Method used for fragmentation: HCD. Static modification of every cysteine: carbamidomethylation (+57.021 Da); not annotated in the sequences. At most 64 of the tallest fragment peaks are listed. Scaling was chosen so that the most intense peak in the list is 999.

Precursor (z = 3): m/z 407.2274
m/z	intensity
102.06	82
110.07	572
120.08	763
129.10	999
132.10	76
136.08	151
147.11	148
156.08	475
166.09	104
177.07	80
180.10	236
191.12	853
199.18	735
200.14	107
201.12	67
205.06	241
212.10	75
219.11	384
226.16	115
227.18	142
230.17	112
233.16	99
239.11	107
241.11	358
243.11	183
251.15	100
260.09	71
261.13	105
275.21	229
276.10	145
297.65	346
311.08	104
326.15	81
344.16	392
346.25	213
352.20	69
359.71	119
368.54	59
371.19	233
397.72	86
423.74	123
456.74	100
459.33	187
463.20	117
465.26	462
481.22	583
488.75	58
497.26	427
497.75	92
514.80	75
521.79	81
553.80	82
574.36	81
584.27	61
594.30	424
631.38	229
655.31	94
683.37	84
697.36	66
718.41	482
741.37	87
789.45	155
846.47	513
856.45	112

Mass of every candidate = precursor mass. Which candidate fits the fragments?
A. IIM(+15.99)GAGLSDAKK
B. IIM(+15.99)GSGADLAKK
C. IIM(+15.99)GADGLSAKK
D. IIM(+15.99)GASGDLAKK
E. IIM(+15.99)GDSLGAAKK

IIM(+15.99)GASGDLAKK, option D. Ion types: b and y; matched: 11 for A, 12 for B, 11 for C, 15 for D and 9 for E.

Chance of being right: 99%
Assigned peaks:
129.10 → y1-H2O
147.11 → y1
199.18 → a2
227.18 → b2
230.17 → y4++
260.09 → internal-SGD
275.21 → y2
276.10 → internal-M(+15.99)GA
346.25 → y3
359.71 → y7++
423.74 → y9++
459.33 → y4
465.26 → y10-CH4SO++
488.75 → y10-NH3++
497.26 → y10++
553.80 → y11++
574.36 → y5
631.38 → y6
718.41 → y7
789.45 → y8
846.47 → y9